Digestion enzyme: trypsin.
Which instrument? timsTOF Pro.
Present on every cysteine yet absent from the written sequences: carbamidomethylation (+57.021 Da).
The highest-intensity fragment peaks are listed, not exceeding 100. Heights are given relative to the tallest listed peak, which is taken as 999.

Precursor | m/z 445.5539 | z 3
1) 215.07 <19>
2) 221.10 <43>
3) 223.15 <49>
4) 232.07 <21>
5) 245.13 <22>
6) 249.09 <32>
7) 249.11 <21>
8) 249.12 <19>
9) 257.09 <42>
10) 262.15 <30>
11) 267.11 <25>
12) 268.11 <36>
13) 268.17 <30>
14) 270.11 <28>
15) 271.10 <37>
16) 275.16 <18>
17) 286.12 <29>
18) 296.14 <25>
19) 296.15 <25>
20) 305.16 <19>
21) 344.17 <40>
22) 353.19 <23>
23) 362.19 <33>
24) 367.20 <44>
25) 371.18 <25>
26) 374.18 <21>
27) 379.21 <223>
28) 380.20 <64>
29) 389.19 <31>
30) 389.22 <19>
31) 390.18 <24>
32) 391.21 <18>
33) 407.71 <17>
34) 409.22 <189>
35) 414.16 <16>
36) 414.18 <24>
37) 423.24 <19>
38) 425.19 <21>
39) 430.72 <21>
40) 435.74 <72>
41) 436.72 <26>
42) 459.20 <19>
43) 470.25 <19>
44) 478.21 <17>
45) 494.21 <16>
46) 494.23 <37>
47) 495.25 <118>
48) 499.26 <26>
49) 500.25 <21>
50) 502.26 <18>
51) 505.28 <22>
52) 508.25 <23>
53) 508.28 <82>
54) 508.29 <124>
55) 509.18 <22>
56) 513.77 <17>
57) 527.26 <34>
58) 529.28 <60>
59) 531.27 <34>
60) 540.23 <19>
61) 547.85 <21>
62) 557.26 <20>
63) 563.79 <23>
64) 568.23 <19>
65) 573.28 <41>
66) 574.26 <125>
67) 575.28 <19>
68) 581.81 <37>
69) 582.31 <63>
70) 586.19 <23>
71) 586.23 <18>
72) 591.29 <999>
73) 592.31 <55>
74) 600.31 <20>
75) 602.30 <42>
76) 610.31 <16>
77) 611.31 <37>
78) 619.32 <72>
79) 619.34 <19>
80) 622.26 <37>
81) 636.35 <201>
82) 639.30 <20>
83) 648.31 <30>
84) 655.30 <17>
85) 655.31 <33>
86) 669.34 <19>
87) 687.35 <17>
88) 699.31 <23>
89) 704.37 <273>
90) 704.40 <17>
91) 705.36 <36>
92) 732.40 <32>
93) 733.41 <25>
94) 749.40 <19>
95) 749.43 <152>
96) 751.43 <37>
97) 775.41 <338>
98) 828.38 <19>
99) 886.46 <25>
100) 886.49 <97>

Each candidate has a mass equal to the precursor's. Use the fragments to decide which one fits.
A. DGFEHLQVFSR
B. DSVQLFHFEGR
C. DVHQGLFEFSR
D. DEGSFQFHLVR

A; DGFEHLQVFSR.

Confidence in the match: near certain, 99%
Interpreted peaks:
y(2)-NH3: 245.13
y(2): 262.15
y(3)-H2O: 391.21
y(3): 409.22
b(7)++: 414.18
y(8)-H2O++: 499.26
int EHLQ: 508.25
y(4): 508.29
int FEHL: 527.26
y(9)-NH3++: 573.28
y(9)++: 581.81
b(5): 586.23
y(10)++: 610.31
y(5)-NH3: 619.32
y(5): 636.35
b(6): 699.31
y(6)-NH3: 732.40
y(6): 749.43
y(7): 886.49
Another precursor seems to contribute: IALPDGFR/2 at m/z 444.75, with y(3) 379.21, y(4) 494.23, y(5) 591.29, y(6) 704.37, y(7) 775.41